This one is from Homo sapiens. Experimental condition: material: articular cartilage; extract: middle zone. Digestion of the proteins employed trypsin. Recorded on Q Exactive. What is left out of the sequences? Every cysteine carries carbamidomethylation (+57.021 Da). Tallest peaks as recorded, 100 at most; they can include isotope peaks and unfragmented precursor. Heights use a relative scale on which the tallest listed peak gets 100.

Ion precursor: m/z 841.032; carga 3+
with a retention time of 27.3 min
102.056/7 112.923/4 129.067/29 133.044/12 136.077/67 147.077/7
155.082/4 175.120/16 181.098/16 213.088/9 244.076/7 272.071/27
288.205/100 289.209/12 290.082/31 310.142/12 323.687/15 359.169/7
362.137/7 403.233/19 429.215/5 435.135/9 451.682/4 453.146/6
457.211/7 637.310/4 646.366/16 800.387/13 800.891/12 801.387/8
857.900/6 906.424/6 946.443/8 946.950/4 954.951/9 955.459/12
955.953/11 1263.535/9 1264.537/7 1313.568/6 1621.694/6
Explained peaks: y1 (175.120) | y2 (288.205) | y3 (403.233) | y5 (646.366) | y5 2+ (323.687) | y13 2+ (800.387) | y14 2+ (857.900) | y15 2+ (906.424) | y16 2+ (954.951) | b2 (290.082) | b3 (453.146) | y16-NH3 2+ (946.443) | b2-H2O (272.071) | b3-H2O (435.135) | a1 (102.056) | internal-PD (213.088) | internal-PPD (310.142) | internal-DSR (359.169) | internal-PPDF (457.211) | immonium C(cam) (133.044) | immonium Y (136.077) | y2 iso1 (289.209) | y13 2+ iso1 (800.891) | y13 2+ iso2 (801.387) | y16-NH3 2+ iso1 (946.950) | y16 2+ iso1 (955.459) | y16 2+ iso2 (955.953)
Hits:
1) ECYCPPDFPSALYCDSRN(deam)LR [secure]
Mods: deamidation on N18 | Molecular formula: C107H157N29O36S3 | Explained intensity: 80% | Species: Homo sapiens | Neutral mass: 2520.074 Da